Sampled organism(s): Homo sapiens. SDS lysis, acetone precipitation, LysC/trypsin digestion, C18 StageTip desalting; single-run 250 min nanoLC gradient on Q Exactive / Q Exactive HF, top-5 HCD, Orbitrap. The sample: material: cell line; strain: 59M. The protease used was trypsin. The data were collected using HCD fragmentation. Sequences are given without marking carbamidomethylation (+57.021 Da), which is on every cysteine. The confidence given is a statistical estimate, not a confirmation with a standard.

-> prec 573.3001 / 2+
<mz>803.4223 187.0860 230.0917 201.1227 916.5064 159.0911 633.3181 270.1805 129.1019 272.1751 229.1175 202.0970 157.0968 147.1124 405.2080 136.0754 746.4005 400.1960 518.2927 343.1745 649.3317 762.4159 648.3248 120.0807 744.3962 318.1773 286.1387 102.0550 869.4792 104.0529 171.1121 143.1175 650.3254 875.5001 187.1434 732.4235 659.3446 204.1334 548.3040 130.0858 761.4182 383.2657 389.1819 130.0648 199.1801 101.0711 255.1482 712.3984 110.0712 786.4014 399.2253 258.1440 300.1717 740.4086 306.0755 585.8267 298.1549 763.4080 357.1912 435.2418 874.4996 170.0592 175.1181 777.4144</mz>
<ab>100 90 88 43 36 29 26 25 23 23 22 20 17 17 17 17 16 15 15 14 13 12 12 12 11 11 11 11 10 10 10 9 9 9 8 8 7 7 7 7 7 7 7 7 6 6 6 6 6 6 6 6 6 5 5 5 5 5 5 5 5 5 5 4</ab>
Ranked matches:
  (+43.01)-WIGLDLSNGK - 99%
Mods: carbamylation on the N-terminus | Bonds covered: 9 of 9
Fragment assignments: y1-H2O 129.1019, y1-NH3 130.0858, internal IG-CO 143.1175, y1 147.1124, imm. W 159.0911, internal IG 171.1121, internal LS 201.1227, a1 202.0970, y2 204.1334, internal LD 229.1175, b1 230.0917, internal GLD 286.1387, y3 318.1773, b2 343.1745, internal IGLD 399.2253, b3 400.1960, y4 405.2080, y5 518.2927, y6 633.3181, y7 746.4005, y8-NH3 786.4014, y8 803.4223, y9 916.5064